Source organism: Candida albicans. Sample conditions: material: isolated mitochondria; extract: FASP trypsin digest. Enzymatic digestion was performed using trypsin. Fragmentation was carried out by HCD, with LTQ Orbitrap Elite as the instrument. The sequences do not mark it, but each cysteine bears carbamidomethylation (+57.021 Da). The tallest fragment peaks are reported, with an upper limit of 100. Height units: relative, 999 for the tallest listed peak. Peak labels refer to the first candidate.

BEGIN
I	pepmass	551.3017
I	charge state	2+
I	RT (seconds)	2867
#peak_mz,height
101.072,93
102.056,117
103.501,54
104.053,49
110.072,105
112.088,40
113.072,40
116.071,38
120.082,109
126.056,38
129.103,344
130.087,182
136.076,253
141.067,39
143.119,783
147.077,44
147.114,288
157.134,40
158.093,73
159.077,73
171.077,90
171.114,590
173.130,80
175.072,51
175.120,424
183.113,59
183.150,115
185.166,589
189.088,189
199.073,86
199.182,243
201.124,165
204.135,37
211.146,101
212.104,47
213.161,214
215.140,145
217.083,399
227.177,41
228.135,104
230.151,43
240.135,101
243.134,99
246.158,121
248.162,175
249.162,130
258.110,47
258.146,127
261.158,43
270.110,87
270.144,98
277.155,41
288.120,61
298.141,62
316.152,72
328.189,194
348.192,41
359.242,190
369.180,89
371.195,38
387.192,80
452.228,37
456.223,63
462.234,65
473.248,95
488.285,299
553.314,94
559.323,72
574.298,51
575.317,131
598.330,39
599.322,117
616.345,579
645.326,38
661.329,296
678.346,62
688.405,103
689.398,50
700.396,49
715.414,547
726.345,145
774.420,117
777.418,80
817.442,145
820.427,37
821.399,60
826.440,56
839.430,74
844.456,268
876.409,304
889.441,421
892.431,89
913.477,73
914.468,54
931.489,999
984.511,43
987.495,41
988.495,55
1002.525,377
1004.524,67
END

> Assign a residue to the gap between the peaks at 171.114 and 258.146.
Delta = 87.032; match: serine (S) (residue mass 87.032).

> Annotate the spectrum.
y1 +R at 175.120 | y2 +A at 246.158 | y3 +L at 359.242 | y4 +E at 488.285 | y5 +Q at 616.345 | y6 +V at 715.414 | y7 +E at 844.456 | y8 +S at 931.489 | y9 +A at 1002.525 | b2 +VA at 171.114 | b3 +S at 258.146 | b4 +E at 387.192 | y1-NH3 at 158.093 | y5-H2O at 598.330 | y5-NH3 at 599.322 | y7-H2O at 826.440 | y8-H2O at 913.477 | y8-NH3 at 914.468 | y9-H2O at 984.511 | b3-H2O at 240.135 | b4-H2O at 369.180 | a2 at 143.119 | a3 at 230.151 | AS-H2O internal at 141.067 | AS internal at 159.077 | SE-CO internal at 189.088 | SE-H2O internal at 199.073 | EL-CO internal at 215.140 | SE internal at 217.083 | VQ internal at 228.135 | EL internal at 243.134 | QE internal at 258.110 | ASE-H2O internal at 270.110 | ASE internal at 288.120 | SEV-H2O internal at 298.141 | SEV internal at 316.152 | QEL internal at 371.195 | Imm-Q at 101.072 | Imm-E at 102.056 | Imm-R-NH3 at 112.088

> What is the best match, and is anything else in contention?
VASEVQELAR
Estimated probability: 99%